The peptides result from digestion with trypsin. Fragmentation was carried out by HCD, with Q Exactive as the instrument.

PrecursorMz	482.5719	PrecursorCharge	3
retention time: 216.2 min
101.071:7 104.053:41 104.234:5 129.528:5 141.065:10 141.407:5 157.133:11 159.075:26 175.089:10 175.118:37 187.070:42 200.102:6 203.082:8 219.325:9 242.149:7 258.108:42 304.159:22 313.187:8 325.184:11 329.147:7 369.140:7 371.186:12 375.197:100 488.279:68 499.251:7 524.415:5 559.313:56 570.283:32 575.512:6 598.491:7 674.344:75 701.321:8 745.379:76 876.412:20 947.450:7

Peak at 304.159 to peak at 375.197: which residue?
Spacing 71.038 -> alanine (A), residue mass 71.037.

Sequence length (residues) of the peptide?
It has 14 residues.

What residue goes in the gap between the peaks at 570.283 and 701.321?
Between the peaks lies a gap of 131.038, matching methionine (M), for which the residue mass is 131.040.

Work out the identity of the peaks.
- 101.071: imm. Q
- 104.053: imm. M
- 159.075: a2
- 175.089: internal AM-CO
- 175.118: y1
- 187.070: b2
- 200.102: internal QA
- 203.082: internal AM
- 242.149: internal LQ
- 258.108: b3
- 304.159: y2
- 313.187: internal ALQ
- 371.186: b4
- 375.197: y3
- 488.279: y4
- 499.251: b5
- 559.313: y5
- 570.283: b6
- 674.344: y6
- 701.321: b7
- 745.379: y7
- 876.412: y8
- 947.450: y9

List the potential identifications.
ADALQAMADALAER
How sure: 99%

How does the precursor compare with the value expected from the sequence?
Calc. m/z 482.5733, error -2.9 ppm.

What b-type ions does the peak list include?
b2, b3, b4, b5, b6 and b7.

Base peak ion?
The ion at m/z 375.197 is y3, corresponding to the last 3 residues (AER), charge 1+.